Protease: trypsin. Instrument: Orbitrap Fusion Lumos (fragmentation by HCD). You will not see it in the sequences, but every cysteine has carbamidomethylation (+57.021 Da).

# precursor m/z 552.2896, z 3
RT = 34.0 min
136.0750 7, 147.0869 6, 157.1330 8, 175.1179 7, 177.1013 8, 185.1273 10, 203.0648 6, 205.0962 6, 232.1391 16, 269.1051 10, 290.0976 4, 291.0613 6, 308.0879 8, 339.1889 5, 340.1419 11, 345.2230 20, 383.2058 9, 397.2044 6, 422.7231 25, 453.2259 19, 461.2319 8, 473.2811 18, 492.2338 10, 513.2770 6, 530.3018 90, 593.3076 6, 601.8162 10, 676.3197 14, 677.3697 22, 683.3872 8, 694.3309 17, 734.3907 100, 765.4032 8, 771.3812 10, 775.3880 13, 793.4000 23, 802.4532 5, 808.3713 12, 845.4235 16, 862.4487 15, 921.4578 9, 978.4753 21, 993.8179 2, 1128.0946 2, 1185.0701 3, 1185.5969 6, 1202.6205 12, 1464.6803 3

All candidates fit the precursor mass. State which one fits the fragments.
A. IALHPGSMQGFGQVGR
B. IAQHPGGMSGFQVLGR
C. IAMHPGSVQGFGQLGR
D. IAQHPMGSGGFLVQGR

C. Matched b and y ions per candidate: 4 for A, 5 for B, 20 for C and 4 for D.

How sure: confident
Assigned peaks: a2+ at 157.1330, y1+ at 175.1179, int. GF-CO at 177.1013, b2+ at 185.1273, int. GF at 205.0962, y2+ at 232.1391, int. MH at 269.1051, y6++ at 339.1889, int. AMH at 340.1419, y3+ at 345.2230, b8++ at 397.2044, b4+ at 453.2259, b9++ at 461.2319, y4+ at 473.2811, y5-NH3+ at 513.2770, y5+ at 530.3018, y12++ at 601.8162, b7-H2O+ at 676.3197, y6+ at 677.3697, b7+ at 694.3309, y7+ at 734.3907, a8+ at 765.4032, y15++ at 771.3812, b8-H2O+ at 775.3880, b8+ at 793.4000, y8-NH3+ at 845.4235, y8+ at 862.4487, b9+ at 921.4578, b10+ at 978.4753, y12-NH3+ at 1185.5969, y12+ at 1202.6205